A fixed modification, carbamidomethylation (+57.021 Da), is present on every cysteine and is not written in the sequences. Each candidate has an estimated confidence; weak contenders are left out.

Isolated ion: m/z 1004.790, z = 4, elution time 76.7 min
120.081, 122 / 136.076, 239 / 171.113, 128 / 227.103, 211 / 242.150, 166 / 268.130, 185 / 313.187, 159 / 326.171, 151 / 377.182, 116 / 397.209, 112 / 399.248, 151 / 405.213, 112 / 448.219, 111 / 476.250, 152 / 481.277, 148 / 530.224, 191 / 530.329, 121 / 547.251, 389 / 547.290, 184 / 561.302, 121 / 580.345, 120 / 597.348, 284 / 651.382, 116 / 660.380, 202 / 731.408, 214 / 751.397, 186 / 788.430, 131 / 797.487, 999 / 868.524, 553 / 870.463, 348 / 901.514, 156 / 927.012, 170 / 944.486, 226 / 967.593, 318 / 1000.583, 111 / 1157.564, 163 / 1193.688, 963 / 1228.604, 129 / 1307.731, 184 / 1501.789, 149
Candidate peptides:
  VAAAYAIAGIVKDEELSADYIIPSTFNPEVAPAVAAAVAK (confidence 99%)
Formula: C184H291N43O57
Bonds covered: 19 of 39
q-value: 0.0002
Observed mass: 4015.131 Da
Order not shown by the fragments: V1-A2, I7-A8, K12-E15, L16-D19, Y20-I21, P23-F26, P28-E29, P32-V34, A35-K40
Fragment ions:
120.081,imm(F)
136.076,imm(Y)
171.113,b2
227.103,PE internal
242.150,b3
313.187,b4
326.171,PEV internal
377.182,AAAY internal
397.209,PEVA internal
399.248,y9²⁺
476.250,b5
481.277,PAVAAA internal
530.329,y6
547.251,PSTFN internal
547.290,b6
597.348,y13²⁺
731.408,b8
751.397,b15²⁺
788.430,b9
797.487,y9
868.524,y10
870.463,y18²⁺
901.514,b10
927.012,y19²⁺
944.486,b19²⁺
967.593,y11
1000.583,b11
1193.688,y13
1307.731,y14
1501.789,b15

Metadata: The proteins were cleaved with trypsin. Instrument: Orbitrap Exploris 480; fragmentation: HCD.